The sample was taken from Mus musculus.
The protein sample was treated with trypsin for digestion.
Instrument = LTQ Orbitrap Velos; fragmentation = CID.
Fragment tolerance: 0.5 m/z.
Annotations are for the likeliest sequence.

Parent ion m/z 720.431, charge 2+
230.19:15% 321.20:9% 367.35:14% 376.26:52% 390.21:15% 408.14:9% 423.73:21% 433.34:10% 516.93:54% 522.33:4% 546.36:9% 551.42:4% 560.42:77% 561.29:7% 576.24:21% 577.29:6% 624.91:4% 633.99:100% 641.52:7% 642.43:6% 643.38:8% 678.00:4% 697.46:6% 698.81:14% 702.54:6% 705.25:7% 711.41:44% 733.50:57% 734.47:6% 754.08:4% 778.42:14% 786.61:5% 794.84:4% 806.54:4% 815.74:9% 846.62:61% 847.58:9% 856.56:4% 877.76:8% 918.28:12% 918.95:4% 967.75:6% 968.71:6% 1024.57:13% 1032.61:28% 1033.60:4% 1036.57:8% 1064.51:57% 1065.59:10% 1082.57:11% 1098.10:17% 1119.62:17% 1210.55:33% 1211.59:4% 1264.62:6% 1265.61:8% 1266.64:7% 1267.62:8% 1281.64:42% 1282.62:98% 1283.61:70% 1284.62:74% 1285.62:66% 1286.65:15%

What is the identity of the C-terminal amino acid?
Lysine (K)

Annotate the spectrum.
y(6)^2 at 633.99, y(5)^2 at 560.42, y(3) at 846.62, y(2) at 733.50, b(6) at 1064.51, y(4)^2 at 516.93, y(1) at 376.26, parent-18^2 at 711.41, y(4) at 1032.61, b(4)-18 at 576.24, y(5) at 1119.62, b(3)-18 at 390.21, b(6) 13C at 1065.59, y(3) 13C at 847.58, b(2) at 321.20, b(3) at 408.14, a(6) at 1036.57, y(2) 13C at 734.47, b(4)-18 13C at 577.29, y(6)-18^2 at 624.91, y(4) 13C at 1033.60, y(5)-18^2 at 551.42

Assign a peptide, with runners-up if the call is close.
- (ac)-MFSWLK(tmt)K(tmt) (99%)

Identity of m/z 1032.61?
m/z 1032.61 represents y(4), namely the last 4 residues (WLKK), charge 1+.

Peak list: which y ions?
y1, y2, y3, y4, y5 and y6.

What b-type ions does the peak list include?
b2, b3 and b6.

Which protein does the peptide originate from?
EH domain-containing protein 2 (Ehd2, Q8BH64), residues 1 to 7.